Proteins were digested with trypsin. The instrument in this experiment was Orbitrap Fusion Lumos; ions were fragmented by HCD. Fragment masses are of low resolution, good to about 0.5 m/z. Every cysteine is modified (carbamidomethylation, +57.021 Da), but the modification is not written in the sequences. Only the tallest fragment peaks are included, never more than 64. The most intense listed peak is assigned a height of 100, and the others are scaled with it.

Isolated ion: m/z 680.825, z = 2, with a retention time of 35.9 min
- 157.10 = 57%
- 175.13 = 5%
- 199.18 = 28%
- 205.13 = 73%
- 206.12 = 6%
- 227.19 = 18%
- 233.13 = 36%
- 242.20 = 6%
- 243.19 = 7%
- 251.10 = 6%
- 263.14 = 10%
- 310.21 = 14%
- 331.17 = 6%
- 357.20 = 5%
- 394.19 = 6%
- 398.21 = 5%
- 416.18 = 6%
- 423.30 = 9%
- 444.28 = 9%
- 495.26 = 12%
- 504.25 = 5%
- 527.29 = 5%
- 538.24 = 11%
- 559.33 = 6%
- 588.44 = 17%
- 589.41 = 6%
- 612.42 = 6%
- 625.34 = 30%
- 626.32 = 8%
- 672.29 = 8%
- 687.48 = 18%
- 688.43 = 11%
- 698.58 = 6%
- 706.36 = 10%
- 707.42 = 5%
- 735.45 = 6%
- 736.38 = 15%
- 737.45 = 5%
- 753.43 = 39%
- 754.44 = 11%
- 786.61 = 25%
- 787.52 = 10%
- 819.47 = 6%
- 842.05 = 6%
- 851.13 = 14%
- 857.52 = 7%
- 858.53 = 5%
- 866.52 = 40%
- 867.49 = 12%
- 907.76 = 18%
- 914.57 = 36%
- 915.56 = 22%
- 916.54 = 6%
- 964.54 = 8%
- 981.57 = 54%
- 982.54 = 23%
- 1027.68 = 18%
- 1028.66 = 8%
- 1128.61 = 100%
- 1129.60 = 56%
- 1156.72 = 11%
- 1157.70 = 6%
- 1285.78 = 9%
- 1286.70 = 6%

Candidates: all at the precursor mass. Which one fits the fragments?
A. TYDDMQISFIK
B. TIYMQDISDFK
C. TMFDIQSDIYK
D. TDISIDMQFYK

C - TMFDIQSDIYK. Count of matched b and y ions: 7 for A, 0 for B, 11 for C and 2 for D.

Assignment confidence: 99%
Peak assignments: a2 = 205.13; b2 = 233.13; y2 = 310.21; y3 = 423.30; b4 = 495.26; y4 = 538.24; y5 = 625.34; y5 M+1 = 626.32; y6-H2O = 735.45; b6 = 736.38; b6 M+1 = 737.45; y6 = 753.43; y6 M+1 = 754.44; y7 = 866.52; y7 M+1 = 867.49; y8-NH3 = 964.54; y8 = 981.57; y8 M+1 = 982.54; y9 = 1128.61; y9 M+1 = 1129.60